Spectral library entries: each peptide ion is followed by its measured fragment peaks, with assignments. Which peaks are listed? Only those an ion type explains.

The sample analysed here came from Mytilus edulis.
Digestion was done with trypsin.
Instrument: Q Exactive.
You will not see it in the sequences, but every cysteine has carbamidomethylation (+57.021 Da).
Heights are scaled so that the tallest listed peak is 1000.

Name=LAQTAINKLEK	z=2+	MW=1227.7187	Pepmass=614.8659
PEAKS
(86.097, 1000)[immonium L/I]  (101.071, 356)[immonium Q]  (102.055, 84)[immonium E]  (129.102, 586)[y1-H2O]  (130.086, 207)[y1-NH3]
(147.112, 453)[y1]  (157.133, 311)[a2]  (185.128, 225)[b2]  (258.145, 59)[y2-H2O]  (276.155, 40)[y2]
(299.170, 41)[AIN internal]  (313.186, 55)[b3]  (356.229, 62)[INK internal]  (468.247, 44)[b5-NH3]  (485.269, 47)[b5]
(513.798, 176)[y9-H2O^2+]  (514.294, 214)[y9-NH3^2+]  (631.372, 236)[y5]  (744.458, 203)[y6]  (815.497, 263)[y7]
(916.546, 385)[y8]  (1027.571, 81)[y9-NH3]  (1044.599, 75)[y9]
Posterior probability: 99%

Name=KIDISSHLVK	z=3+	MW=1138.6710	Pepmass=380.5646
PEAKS
(84.081, 712)[immonium K-NH3]  (86.097, 1000)[immonium L/I]  (88.040, 26)[immonium D]  (101.107, 32)[a1]  (110.071, 188)[immonium H]
(129.102, 434)[y1-H2O]  (130.086, 167)[y1-NH3]  (147.113, 262)[y1]  (246.181, 27)[y2]  (312.128, 38)[SSH internal]
(338.182, 24)[SHL internal]  (340.186, 40)[b3-NH3]  (342.202, 21)[IDI internal]  (357.214, 23)[b3]  (359.266, 28)[y3]
(374.887, 40)[precursor-NH3^3+]  (425.213, 54)[ISSH internal]  (583.354, 19)[y5]  (670.386, 97)[y6]  (783.471, 22)[y7]
(898.498, 40)[y8]
Posterior probability: 99%

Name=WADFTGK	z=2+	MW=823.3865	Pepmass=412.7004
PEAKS
(74.060, 44)[immonium T]  (84.081, 350)[immonium K-NH3]  (120.081, 664)[immonium F]  (129.102, 401)[y1-H2O]  (130.086, 142)[y1-NH3]
(147.112, 202)[y1]  (159.091, 1000)[immonium W]  (186.124, 48)[y2-H2O]  (204.133, 330)[y2]  (230.127, 41)[a2]
(305.181, 317)[y3]  (334.140, 40)[ADF internal]  (404.186, 93)[precursor-NH3^2+]  (434.238, 26)[y4-H2O]  (452.250, 170)[y4]
(567.278, 192)[y5]  (638.313, 273)[y6]
Posterior probability: 99%